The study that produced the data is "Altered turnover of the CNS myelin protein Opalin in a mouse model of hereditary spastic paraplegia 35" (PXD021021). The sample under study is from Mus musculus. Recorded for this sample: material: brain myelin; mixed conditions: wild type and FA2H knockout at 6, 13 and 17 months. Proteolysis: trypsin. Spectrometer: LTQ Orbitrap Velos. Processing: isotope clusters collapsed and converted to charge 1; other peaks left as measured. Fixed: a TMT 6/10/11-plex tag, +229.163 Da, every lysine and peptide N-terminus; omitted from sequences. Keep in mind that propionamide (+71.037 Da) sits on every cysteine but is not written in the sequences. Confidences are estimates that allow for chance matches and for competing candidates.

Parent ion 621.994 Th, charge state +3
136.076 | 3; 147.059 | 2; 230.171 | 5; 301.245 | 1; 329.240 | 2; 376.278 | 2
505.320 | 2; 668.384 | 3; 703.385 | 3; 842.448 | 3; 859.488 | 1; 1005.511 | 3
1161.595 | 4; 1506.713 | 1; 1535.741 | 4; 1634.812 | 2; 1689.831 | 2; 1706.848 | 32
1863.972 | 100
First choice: VTASDRYCYEK (almost certain)
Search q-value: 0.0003
Source protein: Disintegrin and metalloproteinase domain-containing protein 22 (Adam22, Q9R1V6)
Protein positions: 560-570
Measured neutral mass: 1862.960 Da
Fragment matches: 136.08 -> immonium Y | 230.17 -> whole tag | 301.25 -> a1 | 329.24 -> b1 | 376.28 -> y1 | 505.32 -> y2 | 668.38 -> y3 | 703.39 -> b5 | 859.49 -> b6 | 1161.60 -> y6 | 1535.74 -> y10 | 1863.97 -> prec